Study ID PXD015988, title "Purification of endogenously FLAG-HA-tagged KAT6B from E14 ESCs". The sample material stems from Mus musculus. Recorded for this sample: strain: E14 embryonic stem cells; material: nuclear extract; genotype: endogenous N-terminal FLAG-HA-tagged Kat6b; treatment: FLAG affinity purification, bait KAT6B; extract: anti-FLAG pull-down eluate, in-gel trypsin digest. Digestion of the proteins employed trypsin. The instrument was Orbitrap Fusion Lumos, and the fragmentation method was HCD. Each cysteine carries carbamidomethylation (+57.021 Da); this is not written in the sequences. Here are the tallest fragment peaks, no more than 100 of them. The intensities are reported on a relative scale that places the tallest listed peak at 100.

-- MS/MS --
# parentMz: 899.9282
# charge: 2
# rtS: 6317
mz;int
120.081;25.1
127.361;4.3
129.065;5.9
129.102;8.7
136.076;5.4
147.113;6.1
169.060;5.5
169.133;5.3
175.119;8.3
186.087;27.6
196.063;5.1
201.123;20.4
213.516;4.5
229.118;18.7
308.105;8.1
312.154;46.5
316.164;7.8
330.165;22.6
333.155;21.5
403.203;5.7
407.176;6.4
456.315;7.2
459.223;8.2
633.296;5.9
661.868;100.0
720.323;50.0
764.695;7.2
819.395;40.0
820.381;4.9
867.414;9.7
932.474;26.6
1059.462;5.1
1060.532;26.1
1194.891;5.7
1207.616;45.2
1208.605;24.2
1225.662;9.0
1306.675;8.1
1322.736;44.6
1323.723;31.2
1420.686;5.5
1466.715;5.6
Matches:
1) GQFCVFQLVSTENNR [99%]
Modifications: only the fixed ones | Elemental formula: C77H119N23O25S | Monoisotopic mass: 1797.8468 Da | Precursor mass error: -2.8 ppm | Share of listed intensity explained: 43% | Cleavages seen: 11 of 14 | Source protein: Nuclear pore complex protein Nup160 (Nup160, Q9Z0W3) | Location: 332-346 | Species: Mus musculus | Precursor neutral mass: 1797.842 Da | Residues whose order the peaks leave open: G1-Q2, T11-E12
Ion assignments: 175.119 = y1, 403.203 = y3, 633.296 = y5, 720.323 = y6, 819.395 = y7, 932.474 = y8, 1060.532 = y9, 1207.616 = y10, 1306.675 = y11, 1466.715 = y12, 186.087 = b2, 333.155 = b3, 169.060 = b2-NH3, 308.105 = FC internal, 407.176 = FCV internal, 120.081 = imm(F)